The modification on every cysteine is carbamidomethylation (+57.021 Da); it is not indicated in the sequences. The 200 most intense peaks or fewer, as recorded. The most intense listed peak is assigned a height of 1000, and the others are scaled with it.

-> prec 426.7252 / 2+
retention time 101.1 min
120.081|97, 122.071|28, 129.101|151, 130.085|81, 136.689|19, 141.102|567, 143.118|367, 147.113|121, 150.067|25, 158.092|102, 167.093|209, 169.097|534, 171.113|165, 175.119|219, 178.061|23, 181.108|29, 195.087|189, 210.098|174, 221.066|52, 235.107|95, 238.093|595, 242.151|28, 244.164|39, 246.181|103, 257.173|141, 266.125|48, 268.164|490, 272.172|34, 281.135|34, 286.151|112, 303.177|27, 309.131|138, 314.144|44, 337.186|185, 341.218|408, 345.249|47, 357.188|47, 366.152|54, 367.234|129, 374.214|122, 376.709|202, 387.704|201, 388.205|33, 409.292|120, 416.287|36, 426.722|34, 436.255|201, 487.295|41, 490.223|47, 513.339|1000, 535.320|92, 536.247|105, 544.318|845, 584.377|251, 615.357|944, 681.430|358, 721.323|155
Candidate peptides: {"(carb)-GHAGLAGAR": "probable, 85%"}
Elemental formula: C34H57N15O11 | Precursor mass error: -0.4 ppm | Bonds covered: 7 of 8 | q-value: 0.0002 | Protein: Collagen alpha-2(I) chain (COL1A2, P08123) | Position in protein: 511-519 | Protein's organism: Homo sapiens | Measured neutral mass: 851.436 Da | Order taken from the database: G7-A8
Ion assignments: 175.12 -> y1 | 303.18 -> y3 | 374.21 -> y4 | 487.30 -> y5 | 544.32 -> y6 | 615.36 -> y7 | 376.71 -> y8^2 | 238.09 -> b2 | 309.13 -> b3 | 366.15 -> b4 | 158.09 -> y1-NH3 | 286.15 -> y3-NH3 | 357.19 -> y4-NH3 | 210.10 -> a2 | 281.14 -> a3 | 426.72 -> parent^2 | 242.15 -> internal-AGL | 266.13 -> internal-HAG

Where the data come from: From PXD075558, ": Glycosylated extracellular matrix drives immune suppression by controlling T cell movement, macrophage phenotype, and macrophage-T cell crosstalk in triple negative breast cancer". Sample from Homo sapiens. Peptides were generated by digestion with trypsin. The instrument was Q Exactive.